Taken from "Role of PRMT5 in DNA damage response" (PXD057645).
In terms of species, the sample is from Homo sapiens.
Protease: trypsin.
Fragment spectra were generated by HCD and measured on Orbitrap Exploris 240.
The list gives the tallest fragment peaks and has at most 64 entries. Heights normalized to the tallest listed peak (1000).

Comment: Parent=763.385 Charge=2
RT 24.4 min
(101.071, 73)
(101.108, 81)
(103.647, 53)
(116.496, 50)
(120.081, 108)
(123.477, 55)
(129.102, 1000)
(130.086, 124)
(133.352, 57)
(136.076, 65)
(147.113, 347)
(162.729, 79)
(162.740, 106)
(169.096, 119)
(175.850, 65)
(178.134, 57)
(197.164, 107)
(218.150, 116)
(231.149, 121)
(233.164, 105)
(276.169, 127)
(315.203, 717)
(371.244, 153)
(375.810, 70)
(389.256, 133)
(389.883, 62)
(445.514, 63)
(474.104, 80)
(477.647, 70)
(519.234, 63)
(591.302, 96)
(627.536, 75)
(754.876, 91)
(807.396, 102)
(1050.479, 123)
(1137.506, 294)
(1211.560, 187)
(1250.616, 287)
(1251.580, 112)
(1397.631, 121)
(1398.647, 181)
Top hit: KFLSDQYNSQPAK, very strong, 99%
Modified residues: none; Formula: C68H104N18O22; Monoisotopic mass: 1524.7573 Da; Explained intensity: 70%; Order not shown by the fragments: K1-F2, D5-Q6, Y7-Q10
Peak annotations:
ion	m/z
y1-18	129.102
y3	315.203
y1	147.113
y10	1137.506
y11	1250.616
b10	1211.560
b3-18	371.244
b3	389.256
b2	276.169
y1-17	130.086
y9	1050.479
int(PA)	169.096
y2	218.150
imm(F)	120.081
y7	807.396
precursor-17^2	754.876
a1	101.108
imm(Q)	101.071
imm(Y)	136.076